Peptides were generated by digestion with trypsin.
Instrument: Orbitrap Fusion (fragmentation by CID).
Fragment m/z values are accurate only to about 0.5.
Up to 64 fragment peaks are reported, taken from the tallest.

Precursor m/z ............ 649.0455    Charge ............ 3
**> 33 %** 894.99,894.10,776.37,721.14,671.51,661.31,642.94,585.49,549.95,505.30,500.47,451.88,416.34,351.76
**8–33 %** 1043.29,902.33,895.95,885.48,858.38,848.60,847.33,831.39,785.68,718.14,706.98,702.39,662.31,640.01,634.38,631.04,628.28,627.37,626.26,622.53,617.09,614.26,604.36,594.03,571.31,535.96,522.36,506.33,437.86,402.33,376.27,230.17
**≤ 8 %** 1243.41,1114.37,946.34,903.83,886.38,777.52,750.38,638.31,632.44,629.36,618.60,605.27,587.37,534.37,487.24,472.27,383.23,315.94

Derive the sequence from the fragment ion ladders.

The precursor m/z of 649.0455 at charge 3+ translates to a neutral mass of 1944.115 Da.

y ladder, starting at 19.018 for water plus a proton, read from the C-terminus:
y1 376.27: +357.25 = K(+229.16)
y2 505.30: +129.03 = E
y3 604.36: +99.06 = V
y4 661.31: +56.95 = G
y5 776.37: +115.06 = D
y6 847.33: +70.96 = A
y7 946.34: +99.01 = V
y8 1043.29: +96.95 = P
y9 1114.37: +71.08 = A
Difference between MH+ and the last y ion: 830.75 = an unread stretch

b series from the N-terminal end, starting value H+ (1.007):
b1 587.37: +586.36 = K(+229.16) with the terminal +229.16
b2 702.39: +115.02 = D
b3 831.39: +129.00 = E
b4 902.33: +70.94 = A

Peptide match [TMT6plex]-K[TMT6plex]DEAPVADGVEK[TMT6plex]; calc. mass 1944.114 Da.

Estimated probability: 0.99
Fragment annotation: 351.76 (b2^2); 376.27 (y1); 416.34 (b3^2); 451.88 (b4^2); 487.24 (y2-18); 500.47 (b5^2); 505.30 (y2); 506.33 (y2 isotope); 522.36 (y8^2); 549.95 (b6^2); 585.49 (b7^2); 587.37 (b1); 604.36 (y3); 605.27 (y3 isotope); 622.53 (y10^2); 661.31 (y4); 662.31 (y4 isotope); 671.51 (b9^2); 702.39 (b2); 721.14 (b10^2); 776.37 (y5); 777.52 (y5 isotope); 785.68 (b11^2); 831.39 (b3); 847.33 (y6); 885.48 (b4-17); 886.38 (b4-17 isotope); 902.33 (b4); 946.34 (y7); 1043.29 (y8); 1114.37 (y9)